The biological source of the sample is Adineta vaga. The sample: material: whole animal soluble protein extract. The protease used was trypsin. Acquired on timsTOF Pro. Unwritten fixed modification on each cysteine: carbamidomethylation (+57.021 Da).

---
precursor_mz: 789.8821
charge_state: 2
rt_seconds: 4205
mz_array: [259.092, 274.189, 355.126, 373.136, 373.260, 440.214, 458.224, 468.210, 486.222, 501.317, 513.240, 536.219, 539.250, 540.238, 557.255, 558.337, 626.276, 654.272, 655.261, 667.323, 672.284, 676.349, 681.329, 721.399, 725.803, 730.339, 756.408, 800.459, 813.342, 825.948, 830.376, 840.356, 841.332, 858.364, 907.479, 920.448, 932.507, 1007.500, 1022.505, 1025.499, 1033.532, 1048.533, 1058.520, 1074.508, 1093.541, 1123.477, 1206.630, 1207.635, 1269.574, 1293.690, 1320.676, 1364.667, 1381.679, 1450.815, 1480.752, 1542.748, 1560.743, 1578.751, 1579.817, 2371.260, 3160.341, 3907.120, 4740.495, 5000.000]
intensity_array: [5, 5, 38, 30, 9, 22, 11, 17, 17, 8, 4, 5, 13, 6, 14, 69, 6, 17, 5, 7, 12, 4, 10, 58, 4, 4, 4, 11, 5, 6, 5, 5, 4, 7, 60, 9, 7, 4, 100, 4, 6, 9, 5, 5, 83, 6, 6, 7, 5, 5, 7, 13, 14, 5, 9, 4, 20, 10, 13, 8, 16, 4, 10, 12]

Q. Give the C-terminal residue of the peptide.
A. R = arginine.

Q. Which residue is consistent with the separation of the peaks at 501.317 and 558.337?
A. Delta = 57.020; match: glycine (G) (residue mass 57.021).

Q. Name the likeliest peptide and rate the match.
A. EENLADWYGQVVR, 0.99

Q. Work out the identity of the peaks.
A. 274.189: y2 +VR, 373.260: y3 +V, 501.317: y4 +Q, 558.337: y5 +G, 721.399: y6 +Y, 907.479: y7 +W, 1022.505: y8 +D, 1093.541: y9 +A, 1206.630: y10 +L, 1320.676: y11 +N, 259.092: b2 +EE, 373.136: b3 +N, 486.222: b4 +L, 557.255: b5 +A, 672.284: b6 +D, 858.364: b7 +W, 355.126: b3-18, 468.210: b4-18, 539.250: b5-18, 540.238: b5-17, 654.272: b6-18, 655.261: b6-17, 840.356: b7-18, 841.332: b7-17, 458.224: a4, 1578.751: prec, 1207.635: y10 iso1